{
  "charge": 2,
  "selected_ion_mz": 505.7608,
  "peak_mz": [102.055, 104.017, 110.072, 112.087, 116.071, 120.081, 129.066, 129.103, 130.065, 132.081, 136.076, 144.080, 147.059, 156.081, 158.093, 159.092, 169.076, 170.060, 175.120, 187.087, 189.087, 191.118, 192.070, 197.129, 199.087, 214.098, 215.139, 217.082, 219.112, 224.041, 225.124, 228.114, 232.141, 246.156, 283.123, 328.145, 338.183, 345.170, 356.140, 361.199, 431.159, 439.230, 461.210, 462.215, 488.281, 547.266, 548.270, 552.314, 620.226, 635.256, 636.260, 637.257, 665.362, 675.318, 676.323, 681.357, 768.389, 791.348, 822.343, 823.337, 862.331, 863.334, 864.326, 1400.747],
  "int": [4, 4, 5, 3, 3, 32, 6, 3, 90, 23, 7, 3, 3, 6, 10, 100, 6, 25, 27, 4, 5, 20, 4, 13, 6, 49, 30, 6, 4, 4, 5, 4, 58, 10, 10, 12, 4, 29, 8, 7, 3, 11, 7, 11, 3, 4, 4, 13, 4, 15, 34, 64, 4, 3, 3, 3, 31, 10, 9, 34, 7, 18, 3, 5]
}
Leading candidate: EISELTYR, 99%
Elemental formula: C44H71N11O16; Calculated monoisotopic mass: 1009.5080 Da; Error: -1.0 ppm; Matched intensity: 15%; Bond coverage: 6 of 7; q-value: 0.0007; Protein: Aspartokinase 3 (yclM, P94417); Position in protein: 237-244; Organism: Bacillus subtilis; Order not shown by the fragments: E1-I2
Matched peaks: 102.055: a1, 112.087: imm R-NH3, 136.076: imm Y, 158.093: y1-NH3, 175.120: y1, 215.139: a2, 225.124: b2-H2O, 338.183: y2, 439.230: y3, 552.314: y4, 681.357: y5, 768.389: y6

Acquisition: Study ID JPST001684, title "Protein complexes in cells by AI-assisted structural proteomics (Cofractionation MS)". The sample was obtained from Bacillus subtilis subsp. subtilis str. 168. Sample details: strain: 168. Digestion enzyme: trypsin. The instrument used was Q Exactive.